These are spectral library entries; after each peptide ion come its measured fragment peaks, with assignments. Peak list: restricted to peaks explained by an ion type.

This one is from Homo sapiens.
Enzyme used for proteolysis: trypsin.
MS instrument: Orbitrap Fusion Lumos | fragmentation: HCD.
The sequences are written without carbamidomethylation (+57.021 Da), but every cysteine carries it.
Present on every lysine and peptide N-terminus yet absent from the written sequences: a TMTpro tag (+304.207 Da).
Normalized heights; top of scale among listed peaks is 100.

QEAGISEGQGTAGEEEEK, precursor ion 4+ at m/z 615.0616
141.066 5 int GT-18
159.076 4 int GT
169.060 4 int EG-18
186.087 4 int GQ
187.071 6 int EG
189.087 5 int SE-28
217.081 8 int SE
226.163 4 y1^2
231.097 4 int EE-28
241.081 15 int EE-18
259.092 9 int EE
274.103 4 int SEG
281.679 11 y2-18^2
305.214 9 whole tag
402.161 3 int SEGQ
433.273 15 b1
451.320 72 y1
562.315 31 b2
562.352 10 y2-18
580.362 44 y2
633.353 25 b3
690.374 100 b4
709.405 24 y3
775.463 10 a5
803.458 34 b5
820.436 6 y4-18
838.447 13 y4
872.479 7 b6-18
890.490 9 b6
967.490 4 y5
1001.522 3 b7-18
1006.500 4 y6-18
1019.532 8 b7
1024.511 13 y6
1076.553 4 b8
1095.547 6 y7
1204.611 4 b9
Probability: 99%

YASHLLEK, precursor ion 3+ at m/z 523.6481
110.071 73 immonium H
197.103 3 int SH-28
223.155 2 int HL-28
225.098 2 int SH
251.150 3 int HL
305.214 6 whole tag
338.182 1 int SHL
373.201 27 b4-18^2
382.207 68 b4^2
438.749 16 b5^2
440.283 2 a1
451.320 30 y1
468.278 10 b1
472.298 2 y5^2
495.291 3 b6^2
539.315 23 b2
559.812 3 b7^2
562.352 7 y2-18
580.363 51 y2
598.352 7 a3
608.336 29 b3-18
626.347 100 b3
675.437 1 y3-18
693.447 59 y3
735.411 8 a4
745.396 4 b4-18
763.406 21 b4
806.531 20 y4
876.490 4 b5
943.590 2 y5
989.575 2 b6
1118.616 2 b7
Probability: 99%